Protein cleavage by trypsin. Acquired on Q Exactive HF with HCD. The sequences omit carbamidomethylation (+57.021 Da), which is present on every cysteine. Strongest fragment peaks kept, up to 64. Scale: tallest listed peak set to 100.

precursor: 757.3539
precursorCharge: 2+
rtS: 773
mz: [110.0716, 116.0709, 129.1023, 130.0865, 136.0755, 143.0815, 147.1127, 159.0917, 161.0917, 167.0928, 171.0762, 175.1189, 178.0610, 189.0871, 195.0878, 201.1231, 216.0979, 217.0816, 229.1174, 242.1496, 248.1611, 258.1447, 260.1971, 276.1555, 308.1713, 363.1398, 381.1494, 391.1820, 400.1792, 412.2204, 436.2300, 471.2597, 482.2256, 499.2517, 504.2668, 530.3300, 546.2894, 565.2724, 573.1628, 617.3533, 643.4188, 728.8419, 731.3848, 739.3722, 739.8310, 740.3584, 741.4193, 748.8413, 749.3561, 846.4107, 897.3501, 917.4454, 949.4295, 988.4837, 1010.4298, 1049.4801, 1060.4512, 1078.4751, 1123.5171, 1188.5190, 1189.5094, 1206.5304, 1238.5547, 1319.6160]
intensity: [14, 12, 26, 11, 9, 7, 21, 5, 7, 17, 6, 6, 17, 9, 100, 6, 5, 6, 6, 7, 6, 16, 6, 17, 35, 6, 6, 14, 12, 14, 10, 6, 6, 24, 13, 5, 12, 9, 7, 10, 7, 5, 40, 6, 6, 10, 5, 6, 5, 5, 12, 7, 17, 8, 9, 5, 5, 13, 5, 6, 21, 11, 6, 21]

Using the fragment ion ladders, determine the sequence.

Precursor m/z = 757.3539, charge = 2+, neutral mass = 1512.693 Da.

y series | from C-terminus | start H2O + H+ (19.018):
y1 147.1127: +128.0949 = K
y2 276.1555: +129.0428 = E
y3 391.1820: +115.0265 = D
y4 504.2668: +113.0848 = L/I
y5 617.3533: +113.0865 = L/I
y ion 949.4295: +332.0762 = an open gap
y ion 1078.4751: +129.0456 = E
y ion 1206.5304: +128.0553 = Q
y ion 1319.6160: +113.0856 = L/I
From the end of the y ladder to the whole peptide (MH+): 194.08 = a gap (could be G + H, in either order)

b series, N-terminal residue first, counted from a proton (1.007):
b2 195.0878: +194.0805 = a gap (could be G + H, in either order)
b3 308.1713: +113.0835 = L/I
b4 436.2300: +128.0587 = Q
b5 565.2724: +129.0424 = E
b ion 897.3501: +332.0777 = an open gap
b ion 1010.4298: +113.0797 = L/I
b ion 1123.5171: +113.0873 = L/I
b ion 1238.5547: +115.0376 = D
From the end of the b ladder to the whole peptide (MH+, less water): 257.14 = a gap (could be A + W, or E + K, or R + T, in either order)

Putting the steps together: {194.0805}LQE{332.0777}LLDEK. This is not a full sequence. L is written for L/I.

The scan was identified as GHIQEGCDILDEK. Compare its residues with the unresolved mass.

GH accounts for the 194.0805 gap (calc. 194.080).
GC(cam)D accounts for the 332.0777 gap (calc. 332.079).
Whole peptide: calculated 1512.688 Da, measured 1512.693.

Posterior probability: 99%
Assignments: [(110.0716, "immonium H"), (129.1023, "y_1-H2O"), (130.0865, "y_1-NH3"), (147.1127, "y_1"), (167.0928, "a_2"), (195.0878, "b_2"), (201.1231, "int(DI-CO)"), (229.1174, "int(DI)"), (242.1496, "int(IQ)"), (258.1447, "y_2-H2O"), (276.1555, "y_2"), (308.1713, "b_3"), (391.1820, "y_3"), (436.2300, "b_4"), (504.2668, "y_4"), (565.2724, "b_5"), (617.3533, "y_5"), (728.8419, "y_12²⁺"), (748.8413, "precursor-NH3²⁺"), (897.3501, "b_8"), (949.4295, "y_8"), (1010.4298, "b_9"), (1078.4751, "y_9"), (1123.5171, "b_10"), (1188.5190, "y_10-H2O"), (1189.5094, "y_10-NH3"), (1206.5304, "y_10"), (1238.5547, "b_11"), (1319.6160, "y_11")]